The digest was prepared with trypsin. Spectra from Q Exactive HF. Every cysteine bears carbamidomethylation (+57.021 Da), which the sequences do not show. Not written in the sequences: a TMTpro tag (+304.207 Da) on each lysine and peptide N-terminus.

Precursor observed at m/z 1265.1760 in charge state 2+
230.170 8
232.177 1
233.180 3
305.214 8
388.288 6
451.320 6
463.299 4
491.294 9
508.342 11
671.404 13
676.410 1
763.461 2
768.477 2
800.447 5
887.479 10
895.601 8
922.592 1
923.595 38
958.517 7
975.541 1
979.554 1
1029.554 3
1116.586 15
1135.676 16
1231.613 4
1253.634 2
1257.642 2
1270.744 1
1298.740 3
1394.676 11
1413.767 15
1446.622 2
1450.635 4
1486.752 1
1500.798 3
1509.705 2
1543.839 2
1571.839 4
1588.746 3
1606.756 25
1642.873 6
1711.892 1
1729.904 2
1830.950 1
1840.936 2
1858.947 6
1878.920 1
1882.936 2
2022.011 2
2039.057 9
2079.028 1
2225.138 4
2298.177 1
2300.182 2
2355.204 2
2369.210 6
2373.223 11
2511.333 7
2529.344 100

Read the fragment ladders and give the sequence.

Converting the precursor at m/z 1265.1760 (2+) to neutral mass gives 2528.337 Da.

Start at 19.018 (water plus a proton) and follow the y series from the C-terminus:
y1 451.320: +432.302 = K(+304.21)
y2 508.342: +57.022 = G
y3 671.404: +163.062 = Y
y4 800.447: +129.043 = E
y5 887.479: +87.032 = S
y6 958.517: +71.038 = A
y7 1029.554: +71.037 = A
y8 1116.586: +87.032 = S
y9 1231.613: +115.027 = D
y10 1394.676: +163.063 = Y
y11 1509.705: +115.029 = D
y12 1606.756: +97.051 = P
y13 2039.057: +432.301 = K(+304.21)
Gap between the last y ion and the whole peptide (MH+): 490.29 = W with the terminal +304.21

The b ladder begins at 1.007 (a proton) and is read from the N-terminus:
b1 491.294: +490.287 = W with the terminal +304.21
b2 923.595: +432.301 = K(+304.21)
b4 1135.676: +212.081 = a gap, perhaps D + P
b5 1298.740: +163.064 = Y
b6 1413.767: +115.027 = D
b7 1500.798: +87.031 = S
b8 1571.839: +71.041 = A
b9 1642.873: +71.034 = A
b10 1729.904: +87.031 = S
b11 1858.947: +129.043 = E
b12 2022.011: +163.064 = Y
b13 2079.028: +57.017 = G
MH+ minus water minus the last b ion: 432.31 = K(+304.21)

So the match is WKPDYDSAASEYGK, and its mass works out to 2528.337 Da.

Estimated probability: 99%
Assignments:
- 305.214: intact tag
- 451.320: y1
- 463.299: a1
- 491.294: b1
- 508.342: y2
- 671.404: y3
- 800.447: y4
- 887.479: y5
- 895.601: a2
- 923.595: b2
- 958.517: y6
- 1029.554: y7
- 1116.586: y8
- 1135.676: b4
- 1231.613: y9
- 1270.744: a5
- 1298.740: b5
- 1394.676: y10
- 1413.767: b6
- 1500.798: b7
- 1509.705: y11
- 1543.839: a8
- 1571.839: b8
- 1588.746: y12-H2O
- 1606.756: y12
- 1642.873: b9
- 1711.892: b10-H2O
- 1729.904: b10
- 1830.950: a11
- 1840.936: b11-H2O
- 1858.947: b11
- 2022.011: b12
- 2039.057: y13
- 2079.028: b13
- 2529.344: precursor